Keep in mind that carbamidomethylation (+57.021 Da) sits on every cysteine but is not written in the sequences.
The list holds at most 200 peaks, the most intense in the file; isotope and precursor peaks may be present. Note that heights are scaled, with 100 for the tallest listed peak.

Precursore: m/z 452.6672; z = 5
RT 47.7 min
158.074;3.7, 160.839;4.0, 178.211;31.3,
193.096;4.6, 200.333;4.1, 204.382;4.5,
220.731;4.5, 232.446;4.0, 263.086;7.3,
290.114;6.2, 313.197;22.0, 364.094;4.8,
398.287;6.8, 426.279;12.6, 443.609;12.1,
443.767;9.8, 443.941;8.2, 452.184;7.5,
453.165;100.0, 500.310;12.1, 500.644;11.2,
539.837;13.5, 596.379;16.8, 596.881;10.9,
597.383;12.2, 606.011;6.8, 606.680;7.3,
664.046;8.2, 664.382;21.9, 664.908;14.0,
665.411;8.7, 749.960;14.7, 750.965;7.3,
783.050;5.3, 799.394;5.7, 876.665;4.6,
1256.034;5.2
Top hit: RVGLDGYGLHIIERVPLPVR
Confidence: 0.90
Next best: none
Mods: none; Elemental formula: C103H171N31O26; Calculated monoisotopic mass: 2258.3012 Da; Mass error: -0.7 ppm; Matched intensity: 40%; Cleavages seen: 6 of 19; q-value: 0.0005; Protein's organism: Mycolicibacterium smegmatis; Observed mass: 2258.300 Da
Ion assignments: 313.197: b3; 398.287: a4; 426.279: b4; 443.609: y11 3+; 443.941: y11 3+ M+1; 500.310: y13 3+; 500.644: y13 3+ M+1; 539.837: y9 2+; 596.379: y10 2+; 596.881: y10 2+ M+1; 597.383: y10 2+ M+2; 664.908: y11 2+; 665.411: y11 2+ M+1; 749.960: y13 2+

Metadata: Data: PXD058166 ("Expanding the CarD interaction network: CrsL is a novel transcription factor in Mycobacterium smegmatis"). This one is from Mycolicibacterium smegmatis. Experimental condition: material: cells; genotype: CarD-FLAG; treatment: anhydrotetracycline induction; dose: 1 ng/mL anhydrotetracycline; time: stationary phase (24 h); medium: Middlebrook 7H9 with 0.2% glycerol and 0.05% Tween 80; extract: anti-FLAG immunoprecipitation eluate. Digestion of the proteins employed trypsin. Precursors were fragmented using HCD; instrument: Orbitrap Fusion Lumos.